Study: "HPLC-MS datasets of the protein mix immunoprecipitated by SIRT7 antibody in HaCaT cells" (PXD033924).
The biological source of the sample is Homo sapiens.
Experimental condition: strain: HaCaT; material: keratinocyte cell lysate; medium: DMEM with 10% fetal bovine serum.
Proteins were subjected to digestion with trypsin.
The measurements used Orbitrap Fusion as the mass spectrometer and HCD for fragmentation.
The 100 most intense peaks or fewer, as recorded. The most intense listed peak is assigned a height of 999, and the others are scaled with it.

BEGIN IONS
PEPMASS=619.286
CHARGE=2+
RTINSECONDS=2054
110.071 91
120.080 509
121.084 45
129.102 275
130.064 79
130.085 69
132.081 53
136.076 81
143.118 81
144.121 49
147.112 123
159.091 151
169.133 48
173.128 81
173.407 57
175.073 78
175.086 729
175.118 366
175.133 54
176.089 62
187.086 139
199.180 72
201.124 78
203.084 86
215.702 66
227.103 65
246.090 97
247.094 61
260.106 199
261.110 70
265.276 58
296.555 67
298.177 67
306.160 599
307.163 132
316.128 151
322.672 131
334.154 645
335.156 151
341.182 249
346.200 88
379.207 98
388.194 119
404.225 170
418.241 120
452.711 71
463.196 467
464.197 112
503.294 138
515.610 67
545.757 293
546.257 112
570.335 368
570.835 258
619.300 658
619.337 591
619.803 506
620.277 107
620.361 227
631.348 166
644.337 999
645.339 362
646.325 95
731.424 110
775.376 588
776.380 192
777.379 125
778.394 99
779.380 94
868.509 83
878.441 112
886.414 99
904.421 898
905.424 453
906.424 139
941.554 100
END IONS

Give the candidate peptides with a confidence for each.
* FWEMPEKDR (99%)

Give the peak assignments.
120.080: Imm-F | 121.084: Imm-F M+1 | 159.091: Imm-W | 175.118: y1 | 227.103: PE internal | 306.160: a2 | 307.163: a2 M+1 | 316.128: WE internal | 322.672: y5++ | 334.154: b2 | 335.156: b2 M+1 | 388.194: y6++ | 418.241: y3 | 452.711: y7++ | 463.196: b3 | 464.197: b3 M+1 | 545.757: y8++ | 546.257: y8++ M+1 | 644.337: y5 | 645.339: y5 M+1 | 775.376: y6 | 776.380: y6 M+1 | 777.379: y6 M+2 | 886.414: y7-H2O | 904.421: y7 | 905.424: y7 M+1 | 906.424: y7 M+2

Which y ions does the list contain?
y1, y3, y5, y6, y7 and y8.

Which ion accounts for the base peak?
Assignment for m/z 644.337: y5, i.e. the last 5 residues (PEKDR), charge 1+.

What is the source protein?
ESF1 homolog (ESF1, Q9H501), residues 22 to 30.